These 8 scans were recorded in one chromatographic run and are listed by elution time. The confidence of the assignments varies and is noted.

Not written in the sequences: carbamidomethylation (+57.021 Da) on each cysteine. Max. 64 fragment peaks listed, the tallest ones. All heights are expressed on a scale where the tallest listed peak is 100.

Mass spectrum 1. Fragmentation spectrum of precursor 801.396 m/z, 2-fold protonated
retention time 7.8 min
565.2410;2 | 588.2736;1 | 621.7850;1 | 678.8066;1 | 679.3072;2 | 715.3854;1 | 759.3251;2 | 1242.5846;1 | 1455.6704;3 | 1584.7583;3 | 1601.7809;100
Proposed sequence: RDQTEEQNQINVK - 0.90
Elemental formula: C64H108N22O26
Neutral mass: 1600.777 Da
Order not shown by the fragments: R1-E6, Q7-Q9
Peak identities: b9++ 565.2410, b10++ 621.7850, b11++ 678.8066, b11++ M+1 679.3072, b6 759.3251, b10 1242.5846, b12 1455.6704, p 1601.7809

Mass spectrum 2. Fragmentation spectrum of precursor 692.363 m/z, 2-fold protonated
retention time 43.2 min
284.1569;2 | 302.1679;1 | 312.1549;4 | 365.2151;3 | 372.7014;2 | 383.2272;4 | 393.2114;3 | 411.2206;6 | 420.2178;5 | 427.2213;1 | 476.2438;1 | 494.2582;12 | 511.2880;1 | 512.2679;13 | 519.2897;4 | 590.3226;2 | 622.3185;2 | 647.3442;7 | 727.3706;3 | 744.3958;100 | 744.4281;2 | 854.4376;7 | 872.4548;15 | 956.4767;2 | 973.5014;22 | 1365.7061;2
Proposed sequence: LSATSQRQTTYK - 0.80
Neutral mass: 1382.711 Da
Peak identities: b7++ 372.7014, y3-H2O 393.2114, y3 411.2206, y4-H2O 494.2582, y4 512.2679, y5-H2O 622.3185, b7-NH3 727.3706, b7 744.3958, b8-H2O 854.4376, b8 872.4548, b9-NH3 956.4767, b9 973.5014

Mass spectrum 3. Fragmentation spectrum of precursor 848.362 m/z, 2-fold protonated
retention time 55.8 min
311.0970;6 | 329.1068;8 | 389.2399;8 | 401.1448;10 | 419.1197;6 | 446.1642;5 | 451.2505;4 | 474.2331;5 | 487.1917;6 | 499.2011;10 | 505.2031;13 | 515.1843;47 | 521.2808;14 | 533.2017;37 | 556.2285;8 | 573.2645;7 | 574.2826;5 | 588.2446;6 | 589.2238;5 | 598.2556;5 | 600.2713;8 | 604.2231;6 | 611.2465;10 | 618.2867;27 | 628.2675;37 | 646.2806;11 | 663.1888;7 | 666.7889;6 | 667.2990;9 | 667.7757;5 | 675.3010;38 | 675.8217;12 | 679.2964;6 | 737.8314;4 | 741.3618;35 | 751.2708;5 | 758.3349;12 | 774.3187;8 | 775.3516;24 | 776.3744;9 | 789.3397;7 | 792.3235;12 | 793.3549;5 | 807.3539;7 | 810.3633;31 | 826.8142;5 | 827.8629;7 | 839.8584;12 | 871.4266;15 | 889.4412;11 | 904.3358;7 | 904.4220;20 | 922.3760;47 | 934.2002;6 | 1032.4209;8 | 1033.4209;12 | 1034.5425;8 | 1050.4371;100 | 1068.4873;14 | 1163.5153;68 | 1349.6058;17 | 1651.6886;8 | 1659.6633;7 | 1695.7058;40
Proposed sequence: GDSSWLQDECEEIK - 0.90
Elemental formula: C70H106N18O29S
Neutral mass: 1694.709 Da
Order not shown by the fragments: G1-S4, E9-E11, E12-K14
Peak identities: b4-H2O 329.1068, y3 389.2399, int ECE 419.1197, int SSWL 474.2331, a5 505.2031, b5-H2O 515.1843, b5 533.2017, y9-H2O++ 573.2645, a6 618.2867, b6-H2O 628.2675, b6 646.2806, y10-NH3++ 666.7889, y10++ 675.3010, y6-H2O 789.3397, y6 807.3539, p-NH3++ 839.8584, y7 922.3760, y8-H2O 1032.4209, y8-NH3 1033.4209, y8 1050.4371, y9 1163.5153, y10 1349.6058, p 1695.7058

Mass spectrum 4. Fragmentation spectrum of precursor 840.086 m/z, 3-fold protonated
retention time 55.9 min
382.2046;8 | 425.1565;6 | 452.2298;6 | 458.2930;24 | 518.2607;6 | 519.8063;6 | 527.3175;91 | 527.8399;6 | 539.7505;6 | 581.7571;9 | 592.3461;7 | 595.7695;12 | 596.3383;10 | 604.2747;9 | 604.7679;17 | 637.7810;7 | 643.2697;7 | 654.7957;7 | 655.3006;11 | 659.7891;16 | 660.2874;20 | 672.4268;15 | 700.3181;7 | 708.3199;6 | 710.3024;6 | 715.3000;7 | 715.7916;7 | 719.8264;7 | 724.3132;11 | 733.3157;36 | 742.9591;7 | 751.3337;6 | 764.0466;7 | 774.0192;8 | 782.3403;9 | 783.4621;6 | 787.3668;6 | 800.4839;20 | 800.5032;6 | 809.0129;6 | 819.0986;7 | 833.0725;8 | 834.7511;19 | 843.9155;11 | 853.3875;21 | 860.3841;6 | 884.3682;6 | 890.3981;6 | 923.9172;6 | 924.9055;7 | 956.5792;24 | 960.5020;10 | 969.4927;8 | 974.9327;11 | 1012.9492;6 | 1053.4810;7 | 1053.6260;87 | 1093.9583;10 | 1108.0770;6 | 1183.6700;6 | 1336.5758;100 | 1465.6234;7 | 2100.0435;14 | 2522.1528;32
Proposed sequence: M[+15.9949]GTLYRDPQEEEPGVQTIPLTK - 0.90
Elemental formula: C109H176N28O38S
Neutral mass: 2517.236 Da
Order not shown by the fragments: M1-L4, Y5-D7, P8-Q9, G14-V15, T17-I18, P19-K22
Peak identities: int PGVQ 382.2046, y4 458.2930, b5-CH4SO 518.2607, y10++ 527.3175, b9++ 539.7505, int PGVQTI 596.3383, b10++ 604.2747, b11-H2O++ 659.7891, b11-NH3++ 660.2874, y6 672.4268, b12-H2O++ 724.3132, b12++ 733.3157, y7-NH3 783.4621, y7 800.4839, b7 853.3875, b16++ 923.9172, y9 956.5792, y10 1053.6260, b11 1336.5758, b12 1465.6234, y18 2100.0435

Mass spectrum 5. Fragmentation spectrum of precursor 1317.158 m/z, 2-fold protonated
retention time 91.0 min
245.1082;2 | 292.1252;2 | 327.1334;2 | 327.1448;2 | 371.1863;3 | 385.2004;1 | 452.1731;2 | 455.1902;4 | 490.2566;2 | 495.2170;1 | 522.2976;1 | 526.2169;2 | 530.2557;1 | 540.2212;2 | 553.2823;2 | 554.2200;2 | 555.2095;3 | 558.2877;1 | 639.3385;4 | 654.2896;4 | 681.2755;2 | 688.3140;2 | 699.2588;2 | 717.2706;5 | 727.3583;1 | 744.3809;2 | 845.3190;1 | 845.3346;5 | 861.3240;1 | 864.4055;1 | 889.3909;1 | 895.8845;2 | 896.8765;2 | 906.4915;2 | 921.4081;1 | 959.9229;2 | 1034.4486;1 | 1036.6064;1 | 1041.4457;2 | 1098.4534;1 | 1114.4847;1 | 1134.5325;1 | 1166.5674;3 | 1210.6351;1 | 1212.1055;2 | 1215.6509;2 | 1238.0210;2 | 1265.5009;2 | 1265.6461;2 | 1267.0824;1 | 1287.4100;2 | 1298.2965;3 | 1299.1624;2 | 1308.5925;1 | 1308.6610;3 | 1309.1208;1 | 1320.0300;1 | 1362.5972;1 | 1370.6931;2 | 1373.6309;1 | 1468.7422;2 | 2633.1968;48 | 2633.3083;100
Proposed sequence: TLQQSVSPVTDNVVSTISDATSDLR - 0.60
Neutral mass: 2632.301 Da
Peak identities: y4 490.2566, b5 558.2877, b6-H2O 639.3385, b7-NH3 727.3583, b7 744.3809, y8 864.4055, p-NH3++ 1308.6610, b14 1468.7422, p 2633.3083

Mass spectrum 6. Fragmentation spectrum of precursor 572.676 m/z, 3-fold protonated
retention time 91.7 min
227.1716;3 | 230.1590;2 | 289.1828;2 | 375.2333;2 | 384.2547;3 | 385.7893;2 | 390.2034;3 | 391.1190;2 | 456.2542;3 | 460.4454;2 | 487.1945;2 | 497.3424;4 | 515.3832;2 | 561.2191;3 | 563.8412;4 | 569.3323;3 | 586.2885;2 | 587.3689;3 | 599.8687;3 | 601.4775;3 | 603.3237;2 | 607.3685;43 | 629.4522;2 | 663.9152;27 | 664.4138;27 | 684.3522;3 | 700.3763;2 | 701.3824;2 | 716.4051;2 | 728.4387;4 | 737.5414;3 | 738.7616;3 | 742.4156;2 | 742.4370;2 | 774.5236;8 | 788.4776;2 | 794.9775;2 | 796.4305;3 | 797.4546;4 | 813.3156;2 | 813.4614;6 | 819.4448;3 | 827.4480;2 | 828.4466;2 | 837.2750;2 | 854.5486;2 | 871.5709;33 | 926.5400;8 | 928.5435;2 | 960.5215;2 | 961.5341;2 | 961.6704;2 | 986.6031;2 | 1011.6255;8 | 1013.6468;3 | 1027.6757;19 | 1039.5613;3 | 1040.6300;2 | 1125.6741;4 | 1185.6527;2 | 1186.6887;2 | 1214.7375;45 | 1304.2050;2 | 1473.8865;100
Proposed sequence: EIFLADRPFLLLIR - 0.90
Elemental formula: C83H134N20O19
Neutral mass: 1715.006 Da
Order not shown by the fragments: E1-I2, A5-D6, F9-R14
Peak identities: y3-NH3 384.2547, b3 390.2034, int LADR 456.2542, y4-NH3 497.3424, y10++ 607.3685, y11++ 663.9152, y11++ M+1 664.4138, y12-H2O++ 728.4387, y6 774.5236, b7-H2O 827.4480, b7-H2O M+1 828.4466, y7-NH3 854.5486, y7 871.5709, y8 1027.6757, y9-NH3 1125.6741, y12 1473.8865

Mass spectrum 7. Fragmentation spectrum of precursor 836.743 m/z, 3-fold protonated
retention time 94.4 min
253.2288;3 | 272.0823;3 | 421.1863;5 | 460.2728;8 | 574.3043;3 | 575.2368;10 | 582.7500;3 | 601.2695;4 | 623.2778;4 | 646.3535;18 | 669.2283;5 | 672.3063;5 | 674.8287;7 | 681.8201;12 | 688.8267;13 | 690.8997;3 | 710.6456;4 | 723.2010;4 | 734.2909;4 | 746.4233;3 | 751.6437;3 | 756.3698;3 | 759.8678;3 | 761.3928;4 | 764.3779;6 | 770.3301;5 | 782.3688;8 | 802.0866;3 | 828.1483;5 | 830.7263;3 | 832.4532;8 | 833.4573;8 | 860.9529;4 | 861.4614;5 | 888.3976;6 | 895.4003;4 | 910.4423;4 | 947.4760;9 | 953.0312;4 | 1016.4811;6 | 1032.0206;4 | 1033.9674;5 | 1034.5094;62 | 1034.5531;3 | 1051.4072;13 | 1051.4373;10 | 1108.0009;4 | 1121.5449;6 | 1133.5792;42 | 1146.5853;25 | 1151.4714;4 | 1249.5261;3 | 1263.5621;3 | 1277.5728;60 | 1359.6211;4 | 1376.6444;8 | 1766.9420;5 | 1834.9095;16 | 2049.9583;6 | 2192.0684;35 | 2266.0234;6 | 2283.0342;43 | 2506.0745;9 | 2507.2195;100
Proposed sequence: IIAYYHTNGNEVVSDSVWVDVK - 0.90
Elemental formula: C114H170N28O36
Neutral mass: 2507.207 Da
Order not shown by the fragments: I1-H6, T7-V12, S16-V17, V19-K22
Peak identities: y4 460.2728, y5 646.3535, b6 761.3928, y7 832.4532, y7 M+1 833.4573, y8 947.4760, b9-NH3 1016.4811, y9 1034.5094, y10 1133.5792

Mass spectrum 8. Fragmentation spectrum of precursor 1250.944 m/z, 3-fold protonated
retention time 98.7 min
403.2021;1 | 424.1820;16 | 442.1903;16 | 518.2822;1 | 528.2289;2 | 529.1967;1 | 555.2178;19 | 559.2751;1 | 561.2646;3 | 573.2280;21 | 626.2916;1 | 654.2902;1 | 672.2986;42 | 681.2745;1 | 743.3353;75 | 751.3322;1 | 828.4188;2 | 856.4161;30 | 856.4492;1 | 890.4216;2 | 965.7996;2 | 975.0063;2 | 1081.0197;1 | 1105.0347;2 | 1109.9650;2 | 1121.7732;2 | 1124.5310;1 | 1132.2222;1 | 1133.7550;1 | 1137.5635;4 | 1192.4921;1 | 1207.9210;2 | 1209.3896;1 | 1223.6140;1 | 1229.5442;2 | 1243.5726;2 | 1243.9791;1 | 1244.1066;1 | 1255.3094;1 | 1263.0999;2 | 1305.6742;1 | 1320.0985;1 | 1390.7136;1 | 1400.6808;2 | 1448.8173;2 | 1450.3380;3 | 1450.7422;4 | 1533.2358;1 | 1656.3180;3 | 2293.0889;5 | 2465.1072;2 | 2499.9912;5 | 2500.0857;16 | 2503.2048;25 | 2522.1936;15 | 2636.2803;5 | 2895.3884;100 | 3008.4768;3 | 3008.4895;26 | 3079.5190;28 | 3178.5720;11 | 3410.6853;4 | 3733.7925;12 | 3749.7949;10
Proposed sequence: [-17.0265]-QASATMVALPYITQSNSYIHMGVDTAELELGDTLK - 0.60
Neutral mass: 3749.810 Da
Peak identities: b5-H2O 424.1820, b5 442.1903, b6-H2O 555.2178, b6 573.2280, b7-H2O 654.2902, b7 672.2986, b8 743.3353, a9 828.4188, b9 856.4161, y21 2293.0889, y23 2522.1936, y26 2895.3884, y27 3008.4895, y28 3079.5190, y29 3178.5720, y31 3410.6853

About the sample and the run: The digesting enzyme was trypsin. Instrument used: timsTOF Pro.